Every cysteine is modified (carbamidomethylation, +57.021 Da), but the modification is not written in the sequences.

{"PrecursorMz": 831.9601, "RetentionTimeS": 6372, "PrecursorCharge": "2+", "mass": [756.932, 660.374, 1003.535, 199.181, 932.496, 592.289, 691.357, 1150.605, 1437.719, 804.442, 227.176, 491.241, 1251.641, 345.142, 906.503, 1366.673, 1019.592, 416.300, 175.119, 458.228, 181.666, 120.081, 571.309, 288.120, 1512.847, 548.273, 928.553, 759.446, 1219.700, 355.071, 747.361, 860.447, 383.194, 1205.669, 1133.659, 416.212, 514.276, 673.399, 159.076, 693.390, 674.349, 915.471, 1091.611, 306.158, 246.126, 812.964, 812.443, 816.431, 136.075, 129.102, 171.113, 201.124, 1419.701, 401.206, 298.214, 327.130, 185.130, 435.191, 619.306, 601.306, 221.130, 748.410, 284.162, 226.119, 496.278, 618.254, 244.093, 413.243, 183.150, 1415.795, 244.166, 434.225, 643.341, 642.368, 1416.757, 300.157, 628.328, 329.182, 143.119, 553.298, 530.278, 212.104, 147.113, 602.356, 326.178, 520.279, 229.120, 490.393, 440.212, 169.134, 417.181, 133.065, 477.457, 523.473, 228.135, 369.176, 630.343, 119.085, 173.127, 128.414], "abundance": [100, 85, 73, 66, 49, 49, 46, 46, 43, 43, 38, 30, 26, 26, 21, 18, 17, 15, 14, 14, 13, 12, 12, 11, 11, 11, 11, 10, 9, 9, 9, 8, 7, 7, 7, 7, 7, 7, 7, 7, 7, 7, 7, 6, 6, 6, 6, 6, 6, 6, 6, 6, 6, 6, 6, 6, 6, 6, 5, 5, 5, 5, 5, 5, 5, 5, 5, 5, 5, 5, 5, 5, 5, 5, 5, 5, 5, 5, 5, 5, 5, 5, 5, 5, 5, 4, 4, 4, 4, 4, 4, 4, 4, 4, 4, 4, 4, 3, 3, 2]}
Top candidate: TGADVSIIFVPPTFAK
Match confidence: 99%
Theoretical neutral mass: 1661.9029 Da
Precursor error: +1.7 ppm
Intensity explained: 24%
Bond coverage: 8 of 15
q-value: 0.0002
Source protein: Succinate--CoA ligase [ADP-forming] subunit alpha (sucD, P9WGC7)
Residues: 76-91
Taxon: Mycobacterium tuberculosis
Precursor neutral mass: 1661.906 Da
Assignments:
660.374,y6
1003.535,b10
345.142,b4
906.503,y8
1019.592,y9
120.081,immonium F
759.446,y7
1219.700,y11
159.076,b2
129.102,y1-H2O
201.124,y2-NH3
327.130,b4-H2O
244.093,int. GAD
1415.795,y13-H2O
643.341,y6-NH3
642.368,y6-H2O
1416.757,y13-NH3
212.104,b3-H2O
147.113,y1
Probably co-isolated: IIADTFAQLVTGQMR (2+), giving y1 175.119, b2 227.176, b3 298.214, y2 306.158, b4 413.243, y4 491.241, y5 592.289, y6 691.357, y7 804.442, b8 860.447, y8 932.496, y10 1150.605, y12 1366.673, y13 1437.719

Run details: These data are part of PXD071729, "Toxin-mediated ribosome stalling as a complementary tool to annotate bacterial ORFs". The sample under study is from Mycobacterium tuberculosis H37Rv. The study uses induction of the ribosome-stalling toxin VapC4 in Mycobacterium tuberculosis to find newly synthesized proteins and help annotate open reading frames. A vapC4 expression plasmid was induced (or not) with anhydrotetracycline in a parental strain and a vapBC4 deletion strain, and nascent proteins were labelled and enriched. Cultures induced with anhydrotetracycline 36 h, labelled with azidohomoalanine 12 h; newly synthesized proteins captured on alkyne click-chemistry resin, on-column trypsin digestion; label-free LC-MS/MS on Orbitrap Eclipse. The enzyme used for digestion was trypsin. Run on Orbitrap Eclipse.